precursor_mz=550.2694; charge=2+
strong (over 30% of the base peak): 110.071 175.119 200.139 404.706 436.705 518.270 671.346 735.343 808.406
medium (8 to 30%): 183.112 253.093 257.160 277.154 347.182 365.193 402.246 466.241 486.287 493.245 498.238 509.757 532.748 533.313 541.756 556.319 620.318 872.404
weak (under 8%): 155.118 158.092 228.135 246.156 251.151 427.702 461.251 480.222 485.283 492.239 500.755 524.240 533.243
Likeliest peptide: NLHDAM[Oxidation]GVAR
Est. probability: 99%
Molecular formula: C44H74N16O15S | Error: +0.2 ppm | Share of listed intensity explained: 83% | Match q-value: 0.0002 | Observed mass: 1098.524 Da | Order taken from the database: A5-M6, G7-V8
Interpreted peaks: 110.071 immonium H, 158.092 y1-NH3, 175.119 y1, 200.139 a2, 228.135 b2, 246.156 y2, 251.151 int. LH, 253.093 int. HD, 347.182 b3-H2O, 365.193 b3, 402.246 y4, 404.706 y8-CH4SO 2+, 436.705 y8 2+, 461.251 y9-CH4SO 2+, 480.222 b4, 485.283 y5-CH4SO, 493.245 y9 2+, 518.270 precursor-CH4SO 2+, 533.243 b5-H2O, 541.756 precursor-NH3 2+, 556.319 y6-CH4SO, 620.318 y6, 671.346 y7-CH4SO, 735.343 y7, 808.406 y8-CH4SO, 872.404 y8

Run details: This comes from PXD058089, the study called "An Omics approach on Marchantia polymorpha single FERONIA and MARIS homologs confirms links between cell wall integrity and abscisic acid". Source organism: Marchantia polymorpha. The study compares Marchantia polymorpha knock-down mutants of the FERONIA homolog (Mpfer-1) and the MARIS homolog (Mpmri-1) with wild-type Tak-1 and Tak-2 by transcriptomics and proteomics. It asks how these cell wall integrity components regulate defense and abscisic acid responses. Conditions of this sample: run type: fraction series; material: thallus with rhizoids; pooled conditions: Tak-1, Tak-2, Mpfer-1, Mpmri-1; extract: strong cation exchange fractionation; fraction: SCX fraction 8. Digestion enzyme: trypsin. The instrument was Q Exactive Plus, and the fragmentation method was HCD.